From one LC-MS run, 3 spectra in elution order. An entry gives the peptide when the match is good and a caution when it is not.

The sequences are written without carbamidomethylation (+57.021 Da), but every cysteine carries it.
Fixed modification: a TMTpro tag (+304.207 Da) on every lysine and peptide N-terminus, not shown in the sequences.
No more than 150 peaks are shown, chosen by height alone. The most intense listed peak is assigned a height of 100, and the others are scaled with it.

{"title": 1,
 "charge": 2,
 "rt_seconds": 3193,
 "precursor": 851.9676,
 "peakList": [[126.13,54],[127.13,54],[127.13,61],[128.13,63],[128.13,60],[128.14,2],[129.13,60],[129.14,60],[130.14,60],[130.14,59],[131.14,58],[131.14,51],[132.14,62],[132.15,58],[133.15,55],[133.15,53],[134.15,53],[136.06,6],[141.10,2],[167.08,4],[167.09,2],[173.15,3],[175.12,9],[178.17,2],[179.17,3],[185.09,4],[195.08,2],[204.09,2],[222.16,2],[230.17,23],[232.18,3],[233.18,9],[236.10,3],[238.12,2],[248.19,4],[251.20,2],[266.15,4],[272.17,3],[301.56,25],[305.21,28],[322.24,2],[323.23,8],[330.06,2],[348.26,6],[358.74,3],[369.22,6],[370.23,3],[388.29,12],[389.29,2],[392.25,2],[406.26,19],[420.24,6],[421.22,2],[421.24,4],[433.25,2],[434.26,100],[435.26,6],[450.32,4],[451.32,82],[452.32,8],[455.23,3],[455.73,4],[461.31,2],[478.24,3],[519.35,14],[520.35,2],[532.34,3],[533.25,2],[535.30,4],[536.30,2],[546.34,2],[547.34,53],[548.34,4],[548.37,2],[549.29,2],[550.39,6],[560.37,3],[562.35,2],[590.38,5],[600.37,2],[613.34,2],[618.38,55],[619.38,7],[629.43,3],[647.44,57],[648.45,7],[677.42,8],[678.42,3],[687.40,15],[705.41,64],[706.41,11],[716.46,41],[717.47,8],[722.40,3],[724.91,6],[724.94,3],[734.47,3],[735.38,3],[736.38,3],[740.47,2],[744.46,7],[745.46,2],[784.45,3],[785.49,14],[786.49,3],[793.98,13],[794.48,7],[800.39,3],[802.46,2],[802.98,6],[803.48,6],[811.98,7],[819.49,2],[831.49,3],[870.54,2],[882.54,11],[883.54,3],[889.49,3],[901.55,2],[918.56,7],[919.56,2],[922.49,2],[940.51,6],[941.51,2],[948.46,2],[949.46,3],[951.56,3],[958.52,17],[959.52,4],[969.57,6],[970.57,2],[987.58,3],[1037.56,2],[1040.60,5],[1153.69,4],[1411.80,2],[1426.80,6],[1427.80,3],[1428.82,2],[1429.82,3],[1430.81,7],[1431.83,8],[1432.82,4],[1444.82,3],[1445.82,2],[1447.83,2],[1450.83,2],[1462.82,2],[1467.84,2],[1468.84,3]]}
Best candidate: EIASPSS[Phospho]PVK (0.98)
Fragment assignments: tag reporter at 126.13, tag reporter at 127.13, tag reporter at 127.13, tag reporter at 128.13, tag reporter at 128.13, tag reporter at 128.14, tag reporter at 129.13, tag reporter at 129.14, tag reporter at 130.14, tag reporter at 130.14, tag reporter at 131.14, tag reporter at 131.14, tag reporter at 132.14, tag reporter at 132.15, tag reporter at 133.15, tag reporter at 133.15, tag reporter at 134.15, int SP-H2O at 167.08, int SP at 185.09, tag ion at 305.21, a1 at 406.26, b1 at 434.26, b1 13C at 435.26, y1 at 451.32, y1 13C at 452.32, a2 at 519.35, a2 13C at 520.35, b2 at 547.34, b2 13C at 548.34, y2 at 550.39, a3 at 590.38, b3-H2O at 600.37, b3 at 618.38, b3 13C at 619.38, y3-H2O at 629.43, y3 at 647.44, y3 13C at 648.45, a4 at 677.42, a4 13C at 678.42, b4-H2O at 687.40, b4 at 705.41, b4 13C at 706.41, y4-H3PO4 at 716.46, y4-H3PO4 13C at 717.47, b5-H2O at 784.45, b5 at 802.46, prec-H3PO4^2+ at 802.98, prec-H3PO4^2+ 13C at 803.48, b6 at 889.49, b7-H3PO4 at 958.52, b7-H3PO4 13C at 959.52, y7-H3PO4 at 987.58

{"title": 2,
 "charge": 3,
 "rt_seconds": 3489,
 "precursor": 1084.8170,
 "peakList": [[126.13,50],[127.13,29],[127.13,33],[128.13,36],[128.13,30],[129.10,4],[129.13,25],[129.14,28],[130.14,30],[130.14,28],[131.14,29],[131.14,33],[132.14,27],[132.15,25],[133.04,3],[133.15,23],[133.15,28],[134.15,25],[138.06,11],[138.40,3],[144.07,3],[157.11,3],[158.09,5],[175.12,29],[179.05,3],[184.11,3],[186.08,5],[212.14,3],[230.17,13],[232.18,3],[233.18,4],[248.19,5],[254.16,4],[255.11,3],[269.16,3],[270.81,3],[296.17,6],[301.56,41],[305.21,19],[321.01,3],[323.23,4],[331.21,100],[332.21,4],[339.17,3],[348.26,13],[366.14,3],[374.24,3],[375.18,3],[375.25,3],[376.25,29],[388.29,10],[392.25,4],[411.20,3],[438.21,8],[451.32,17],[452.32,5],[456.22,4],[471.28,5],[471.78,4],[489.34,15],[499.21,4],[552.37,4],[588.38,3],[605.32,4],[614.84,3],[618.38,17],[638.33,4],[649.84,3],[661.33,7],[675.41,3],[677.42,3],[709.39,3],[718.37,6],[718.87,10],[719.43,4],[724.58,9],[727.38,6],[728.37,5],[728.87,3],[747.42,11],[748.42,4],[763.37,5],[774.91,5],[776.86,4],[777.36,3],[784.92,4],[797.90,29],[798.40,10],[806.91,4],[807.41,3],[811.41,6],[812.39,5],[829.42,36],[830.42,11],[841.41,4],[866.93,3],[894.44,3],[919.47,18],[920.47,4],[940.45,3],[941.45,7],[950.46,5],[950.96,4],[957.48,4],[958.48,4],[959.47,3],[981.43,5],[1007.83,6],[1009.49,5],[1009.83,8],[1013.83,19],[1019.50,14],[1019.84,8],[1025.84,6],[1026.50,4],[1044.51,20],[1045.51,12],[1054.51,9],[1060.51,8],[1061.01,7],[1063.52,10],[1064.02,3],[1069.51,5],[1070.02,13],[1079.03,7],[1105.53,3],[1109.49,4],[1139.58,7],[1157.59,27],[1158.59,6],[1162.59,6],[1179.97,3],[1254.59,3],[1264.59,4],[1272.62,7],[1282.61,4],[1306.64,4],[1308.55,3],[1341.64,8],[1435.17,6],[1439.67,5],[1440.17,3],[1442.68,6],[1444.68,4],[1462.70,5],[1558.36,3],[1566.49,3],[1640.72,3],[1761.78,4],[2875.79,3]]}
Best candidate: ALEEGDGSVSGSS[Phospho]PRS[Phospho]DISQPASQDGVR (0.65); else ALEEGDGSVSGS[Phospho]SPRS[Phospho]DISQPASQDGVR (0.25)
These differ only in where the modification sits.
Fragment assignments, taking the likeliest candidate: tag reporter at 126.13, tag reporter at 127.13, tag reporter at 127.13, tag reporter at 128.13, tag reporter at 128.13, tag reporter at 129.13, tag reporter at 129.14, tag reporter at 130.14, tag reporter at 130.14, tag reporter at 131.14, tag reporter at 131.14, tag reporter at 132.14, tag reporter at 132.15, tag reporter at 133.15, tag reporter at 133.15, tag reporter at 134.15, y1-H2O at 157.11, y1-NH3 at 158.09, y1 at 175.12, int PR at 254.16, tag ion at 305.21, y3 at 331.21, y3 13C at 332.21, a1 at 348.26, b1 at 376.25, b2 at 489.34, int PASQD at 499.21, b3 at 618.38, y6 at 661.33, a4 at 719.43, b4 at 747.42, b4 13C at 748.42, y15-H3PO4^2+ at 797.90, y15-H3PO4^2+ 13C at 798.40, y8-H2O at 811.41, y8-NH3 at 812.39, y8 at 829.42, y8 13C at 830.42, b6 at 919.47, b6 13C at 920.47, y9-NH3 at 940.45, y9 at 957.48, y9 13C at 958.48, y10-H2O at 1026.50, y10 at 1044.51, y10 13C at 1045.51, b8 at 1063.52, y11-H2O at 1139.58, y11 at 1157.59, y11 13C at 1158.59, b9 at 1162.59, y12 at 1272.62, b11 at 1306.64, y13-H3PO4 at 1341.64, b13-H3PO4 at 1462.70, y16-H3PO4 at 1761.78

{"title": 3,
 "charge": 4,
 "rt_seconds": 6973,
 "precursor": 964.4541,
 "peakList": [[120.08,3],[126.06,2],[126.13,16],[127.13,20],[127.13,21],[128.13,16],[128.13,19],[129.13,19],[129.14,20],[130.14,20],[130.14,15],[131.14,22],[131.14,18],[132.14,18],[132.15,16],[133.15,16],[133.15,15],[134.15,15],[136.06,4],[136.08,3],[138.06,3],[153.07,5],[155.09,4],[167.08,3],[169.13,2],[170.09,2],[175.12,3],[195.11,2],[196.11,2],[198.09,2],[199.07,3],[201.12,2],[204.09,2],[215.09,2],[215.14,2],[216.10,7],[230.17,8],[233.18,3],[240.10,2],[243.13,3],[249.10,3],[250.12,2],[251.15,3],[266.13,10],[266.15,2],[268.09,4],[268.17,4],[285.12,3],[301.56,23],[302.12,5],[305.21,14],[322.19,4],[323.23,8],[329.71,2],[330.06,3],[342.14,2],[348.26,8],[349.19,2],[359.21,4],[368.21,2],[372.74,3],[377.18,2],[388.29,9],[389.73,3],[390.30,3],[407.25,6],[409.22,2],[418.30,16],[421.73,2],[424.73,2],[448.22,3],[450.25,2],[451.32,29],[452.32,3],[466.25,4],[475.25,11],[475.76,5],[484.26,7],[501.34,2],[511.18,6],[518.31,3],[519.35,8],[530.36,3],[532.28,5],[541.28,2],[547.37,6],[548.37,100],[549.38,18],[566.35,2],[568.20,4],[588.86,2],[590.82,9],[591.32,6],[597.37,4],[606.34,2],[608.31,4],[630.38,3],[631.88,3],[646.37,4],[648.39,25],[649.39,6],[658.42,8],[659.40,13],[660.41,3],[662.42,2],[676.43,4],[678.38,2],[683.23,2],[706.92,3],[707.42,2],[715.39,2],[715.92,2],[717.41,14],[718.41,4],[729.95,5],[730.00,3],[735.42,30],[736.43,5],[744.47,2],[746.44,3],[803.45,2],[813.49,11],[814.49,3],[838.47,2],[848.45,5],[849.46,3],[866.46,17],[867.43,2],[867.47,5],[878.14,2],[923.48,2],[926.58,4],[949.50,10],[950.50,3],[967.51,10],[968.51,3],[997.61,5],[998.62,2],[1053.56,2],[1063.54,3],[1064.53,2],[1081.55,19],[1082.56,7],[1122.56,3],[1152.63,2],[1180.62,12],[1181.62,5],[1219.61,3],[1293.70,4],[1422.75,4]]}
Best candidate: LTESMTNVLEGDS[Phospho]M[Oxidation]DQDVES[Phospho]PVAIHQPK (0.99)
Fragment assignments: tag reporter at 126.13, tag reporter at 127.13, tag reporter at 127.13, tag reporter at 128.13, tag reporter at 128.13, tag reporter at 129.13, tag reporter at 129.14, tag reporter at 130.14, tag reporter at 130.14, tag reporter at 131.14, tag reporter at 131.14, tag reporter at 132.14, tag reporter at 132.15, tag reporter at 133.15, tag reporter at 133.15, tag reporter at 134.15, int TN-H2O at 198.09, int LE-CO at 215.14, int TN at 216.10, int LE at 243.13, int IH at 251.15, int HQ at 266.13, int PVA at 268.17, tag ion at 305.21, int AIH at 322.19, a1 at 390.30, y4^2+ at 407.25, b1 at 418.30, int AIHQ at 450.25, y1 at 451.32, y1 13C at 452.32, b2-H2O at 501.34, int PVAIH at 518.31, b2 at 519.35, y2-H2O at 530.36, y2 at 548.37, y2 13C at 549.38, y8-NH3^2+ at 588.86, y8^2+ at 597.37, b3-H2O at 630.38, y9-H3PO4^2+ at 631.88, int PVAIHQ at 646.37, b3 at 648.39, b3 13C at 649.39, y3-H2O at 658.42, y3-NH3 at 659.40, y3-NH3 13C at 660.41, y3 at 676.43, a4 at 707.42, b4-H2O at 717.41, b4-H2O 13C at 718.41, b4 at 735.42, b4 13C at 736.43, y12-H3PO4^2+ at 803.45, y4 at 813.49, y4 13C at 814.49, a5 at 838.47, b5-H2O at 848.45, b5-H2O 13C at 849.46, b5 at 866.46, b5 13C at 867.47, y5 at 926.58, b6-H2O at 949.50, b6-H2O 13C at 950.50, b6 at 967.51, b6 13C at 968.51, y6 at 997.61, y6 13C at 998.62, a7 at 1053.56, b7-H2O at 1063.54, b7 at 1081.55, b7 13C at 1082.56, a8 at 1152.63, b8 at 1180.62, b8 13C at 1181.62, b9 at 1293.70, b10 at 1422.75

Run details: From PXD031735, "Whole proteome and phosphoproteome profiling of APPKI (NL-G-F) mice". The origin of the sample is Mus musculus. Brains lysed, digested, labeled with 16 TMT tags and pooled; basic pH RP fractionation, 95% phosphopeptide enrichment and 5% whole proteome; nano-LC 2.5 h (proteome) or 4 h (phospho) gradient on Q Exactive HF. Conditions of this sample: material: brain. For digestion, trypsin was used. Fragment spectra were generated by HCD and measured on Q Exactive HF.